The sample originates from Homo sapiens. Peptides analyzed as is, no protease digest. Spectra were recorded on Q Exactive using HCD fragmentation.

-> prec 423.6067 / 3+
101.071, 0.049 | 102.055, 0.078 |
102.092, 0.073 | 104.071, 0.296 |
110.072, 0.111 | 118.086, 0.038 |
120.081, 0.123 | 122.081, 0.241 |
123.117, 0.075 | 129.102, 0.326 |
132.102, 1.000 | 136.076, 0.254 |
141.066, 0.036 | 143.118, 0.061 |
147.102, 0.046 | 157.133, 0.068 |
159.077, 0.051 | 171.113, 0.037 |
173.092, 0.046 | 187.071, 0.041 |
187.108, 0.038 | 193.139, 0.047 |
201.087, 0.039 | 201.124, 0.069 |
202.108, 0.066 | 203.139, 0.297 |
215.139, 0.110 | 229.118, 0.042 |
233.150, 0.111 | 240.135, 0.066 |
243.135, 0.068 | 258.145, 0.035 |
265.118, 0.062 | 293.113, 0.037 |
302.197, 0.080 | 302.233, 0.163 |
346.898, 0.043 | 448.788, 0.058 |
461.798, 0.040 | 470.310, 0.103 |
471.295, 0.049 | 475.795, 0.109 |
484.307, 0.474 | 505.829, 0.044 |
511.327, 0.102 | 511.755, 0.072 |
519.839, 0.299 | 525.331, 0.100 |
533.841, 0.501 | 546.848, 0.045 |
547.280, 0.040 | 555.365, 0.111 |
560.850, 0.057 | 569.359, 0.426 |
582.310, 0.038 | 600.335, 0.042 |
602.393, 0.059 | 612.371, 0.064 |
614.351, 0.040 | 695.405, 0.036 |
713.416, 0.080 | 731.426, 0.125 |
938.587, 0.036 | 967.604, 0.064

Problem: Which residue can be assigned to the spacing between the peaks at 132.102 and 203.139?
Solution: The spacing of 71.037 matches alanine (A), whose residue mass is 71.037.

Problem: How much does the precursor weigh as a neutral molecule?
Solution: 1267.798 Da, where the mass equals 3 times (m/z − 1.00728).

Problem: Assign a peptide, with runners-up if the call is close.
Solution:
1. KEKRLLQAVAL [99%]

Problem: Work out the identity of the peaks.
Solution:
101.071	imm. Q
102.055	imm. E
132.102	y1+
143.118	int AV-CO
171.113	int AV
203.139	y2+
240.135	b2-H2O+
258.145	b2+
448.788	b7++
475.795	b8-NH3++
484.307	b8++
525.331	b9-NH3++
533.841	b9++
560.850	b10-NH3++
569.359	b10++
967.604	b8+

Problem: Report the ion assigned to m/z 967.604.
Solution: m/z 967.604 corresponds to b8+, i.e. the first 8 residues (KEKRLLQA), charge 1+.

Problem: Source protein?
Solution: Polypeptide N-acetylgalactosaminyltransferase 10 (GALNT10, Q86SR1), residues 4 to 14.

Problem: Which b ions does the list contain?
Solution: b2, b7, b8, b9 and b10.